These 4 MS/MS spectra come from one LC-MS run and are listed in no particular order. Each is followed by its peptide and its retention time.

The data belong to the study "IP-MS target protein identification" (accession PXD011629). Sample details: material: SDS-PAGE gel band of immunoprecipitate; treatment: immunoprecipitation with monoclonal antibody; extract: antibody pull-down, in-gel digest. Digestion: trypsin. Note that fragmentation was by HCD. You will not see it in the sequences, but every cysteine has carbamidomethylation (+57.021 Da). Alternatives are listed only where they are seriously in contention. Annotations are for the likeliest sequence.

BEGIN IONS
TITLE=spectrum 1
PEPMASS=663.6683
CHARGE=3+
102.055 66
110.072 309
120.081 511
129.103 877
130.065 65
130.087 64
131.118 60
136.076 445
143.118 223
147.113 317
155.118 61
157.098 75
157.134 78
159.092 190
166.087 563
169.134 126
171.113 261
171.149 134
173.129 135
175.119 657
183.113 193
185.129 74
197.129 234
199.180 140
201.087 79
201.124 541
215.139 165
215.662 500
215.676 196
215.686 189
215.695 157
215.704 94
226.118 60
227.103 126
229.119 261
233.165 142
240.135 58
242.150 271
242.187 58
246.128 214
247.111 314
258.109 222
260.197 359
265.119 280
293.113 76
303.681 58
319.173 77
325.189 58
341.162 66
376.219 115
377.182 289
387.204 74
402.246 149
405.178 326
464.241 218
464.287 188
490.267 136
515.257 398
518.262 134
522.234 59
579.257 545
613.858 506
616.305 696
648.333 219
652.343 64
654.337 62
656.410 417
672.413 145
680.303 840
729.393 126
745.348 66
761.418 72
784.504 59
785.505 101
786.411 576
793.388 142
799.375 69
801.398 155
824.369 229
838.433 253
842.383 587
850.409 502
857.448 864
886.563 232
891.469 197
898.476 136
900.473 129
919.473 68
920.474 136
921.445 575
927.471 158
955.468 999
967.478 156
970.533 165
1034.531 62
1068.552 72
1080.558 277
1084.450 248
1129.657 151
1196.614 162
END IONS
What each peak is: {"y_1 +R": 175.119, "y_4 +M(+15.99)AE": 522.234, "y_5 +G": 579.257, "y_6 +T": 680.303, "y_7 +I": 793.388, "y_8 +G": 850.409, "y_9 +A": 921.445, "y_10 +I": 1034.531, "b_2 +GV": 157.098, "b_8": 842.383, "b_9 +I": 955.468, "b_10 +I": 1068.552, "b_12 +AG": 1196.614, "y_5-CH4SO": 515.257, "y_6-CH4SO": 616.305, "y_7-CH4SO": 729.393, "y_8-CH4SO": 786.411, "y_9-CH4SO": 857.448, "y_10-CH4SO": 970.533, "b_3-CH4SO": 240.135, "b_8-H2O": 824.369, "b_9-CH4SO": 891.469, "a_2": 129.103, "a_9": 927.471, "int. IAG": 242.150, "immonium E": 102.055, "immonium H": 110.072}
Putative IDs:
1. GVM(+15.99)ISHSNIIAGITGM(+15.99)AER (confidence 99%)
Elution time: 44.2 minutes

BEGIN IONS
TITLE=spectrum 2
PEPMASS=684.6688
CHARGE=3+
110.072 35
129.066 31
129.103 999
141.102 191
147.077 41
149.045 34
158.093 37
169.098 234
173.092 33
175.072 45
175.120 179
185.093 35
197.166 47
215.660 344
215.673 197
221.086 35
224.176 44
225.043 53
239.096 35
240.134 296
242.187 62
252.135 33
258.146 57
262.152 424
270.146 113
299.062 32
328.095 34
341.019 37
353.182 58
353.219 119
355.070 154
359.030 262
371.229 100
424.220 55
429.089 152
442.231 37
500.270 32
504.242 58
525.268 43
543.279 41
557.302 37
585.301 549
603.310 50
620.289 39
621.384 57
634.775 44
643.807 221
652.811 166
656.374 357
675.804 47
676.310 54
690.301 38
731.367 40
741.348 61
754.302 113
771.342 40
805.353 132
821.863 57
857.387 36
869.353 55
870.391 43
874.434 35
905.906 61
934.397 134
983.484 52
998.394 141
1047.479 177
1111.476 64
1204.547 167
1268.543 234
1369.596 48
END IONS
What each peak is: {"y_1 +R": 175.120, "y_2 +S": 262.152, "y_6": 754.302, "y_11": 1268.543, "y_11²⁺": 634.775, "y_12 +T": 1369.596, "y_14²⁺ +TA": 771.342, "y_15²⁺ +T": 821.863, "y_16²⁺ +A": 857.387, "y_17²⁺ +P": 905.906, "b_2 +KL": 242.187, "y_1-NH3": 158.093, "y_11-CH4SO": 1204.547, "b_2-H2O": 224.176}
Putative IDs:
1. KLPATTATPDSSKTEM(+15.99)DSR (confidence 99%)
Probably co-isolated: EKLEM(+15.99)EM(+15.99)EAAR (2+, m/z 684.81): b_2 258.146, b_3 371.229, b_4 500.270, y_7 869.353, y_8 998.394, y_9 1111.476
Elution time: 24.6 minutes

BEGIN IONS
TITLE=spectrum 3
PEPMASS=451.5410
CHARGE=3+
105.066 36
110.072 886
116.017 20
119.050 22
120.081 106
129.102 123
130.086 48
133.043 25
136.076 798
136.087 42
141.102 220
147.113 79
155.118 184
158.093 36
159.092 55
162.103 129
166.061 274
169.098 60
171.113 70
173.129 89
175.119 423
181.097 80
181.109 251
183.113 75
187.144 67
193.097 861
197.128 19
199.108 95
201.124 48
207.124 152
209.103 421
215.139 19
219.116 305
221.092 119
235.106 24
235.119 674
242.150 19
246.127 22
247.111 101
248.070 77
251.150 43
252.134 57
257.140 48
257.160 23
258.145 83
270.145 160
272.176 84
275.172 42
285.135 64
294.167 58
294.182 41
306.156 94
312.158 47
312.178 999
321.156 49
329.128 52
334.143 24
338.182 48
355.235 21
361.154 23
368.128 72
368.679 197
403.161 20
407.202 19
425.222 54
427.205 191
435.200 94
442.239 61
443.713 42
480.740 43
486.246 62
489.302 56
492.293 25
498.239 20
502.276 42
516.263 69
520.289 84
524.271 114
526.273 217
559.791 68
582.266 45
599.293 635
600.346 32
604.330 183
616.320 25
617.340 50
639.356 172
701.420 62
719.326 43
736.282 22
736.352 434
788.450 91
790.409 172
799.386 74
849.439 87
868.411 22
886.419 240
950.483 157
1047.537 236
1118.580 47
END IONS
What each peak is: {"y_1 +R": 175.119, "y_2 +H": 312.178, "y_3 +D": 427.205, "y_4 +V": 526.273, "y_5 +L": 639.356, "y_6 +C": 799.386, "y_7 +S": 886.419, "y_7²⁺": 443.713, "b_2 +GY": 221.092, "b_3 +M(+15.99)": 368.128, "y_1-NH3": 158.093, "y_2-H2O": 294.167, "y_7-H2O": 868.411, "y_7-NH3²⁺": 435.200, "a_2": 193.097, "int. M(+15.99)VS": 334.143, "int. SCL": 361.154, "immonium H": 110.072, "immonium C(cam)": 133.043, "immonium Y": 136.076}
Putative IDs:
1. GYM(+15.99)VSCLVDHR (confidence 99%)
Elution time: 35.6 minutes

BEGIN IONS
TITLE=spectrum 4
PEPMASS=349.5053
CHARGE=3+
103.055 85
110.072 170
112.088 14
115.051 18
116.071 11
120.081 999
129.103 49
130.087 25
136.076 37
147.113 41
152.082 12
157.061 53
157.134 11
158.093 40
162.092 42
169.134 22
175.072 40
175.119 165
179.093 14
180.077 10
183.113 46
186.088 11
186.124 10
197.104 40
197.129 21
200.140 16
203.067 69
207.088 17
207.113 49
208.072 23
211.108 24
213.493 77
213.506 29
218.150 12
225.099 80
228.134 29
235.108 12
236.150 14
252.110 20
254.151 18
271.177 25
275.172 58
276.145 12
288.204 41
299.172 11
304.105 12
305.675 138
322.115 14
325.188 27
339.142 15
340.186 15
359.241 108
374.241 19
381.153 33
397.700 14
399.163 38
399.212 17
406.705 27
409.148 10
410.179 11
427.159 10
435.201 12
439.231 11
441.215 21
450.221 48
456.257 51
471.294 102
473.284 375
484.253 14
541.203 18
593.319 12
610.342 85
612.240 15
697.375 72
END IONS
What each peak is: {"y_1 +R": 175.119, "y_2 +L": 288.204, "y_3 +A": 359.241, "y_4 +N": 473.284, "y_5 +H": 610.342, "y_5²⁺": 305.675, "y_6 +S": 697.375, "y_7²⁺ +D": 406.705, "y_8²⁺ +S": 450.221, "b_2 +FS": 235.108, "y_1-NH3": 158.093, "y_2-NH3": 271.177, "y_4-NH3": 456.257, "y_5-NH3": 593.319, "y_6-H2O²⁺": 340.186, "y_7-H2O²⁺": 397.700, "y_8-H2O²⁺": 441.215, "a_2": 207.113, "int. SD-CO": 175.072, "int. NA": 186.088, "int. SH-CO": 197.104, "int. SD": 203.067, "int. SH-H2O": 207.088, "int. SH": 225.099, "int. HN": 252.110, "int. NAL": 299.172, "int. SHN": 339.142, "int. SHNA": 410.179, "int. SDSH": 427.159, "immonium H": 110.072, "immonium R-NH3": 112.088, "immonium F": 120.081}
Putative IDs:
1. FSDSHNALR (confidence 99%)
Elution time: 24.3 minutes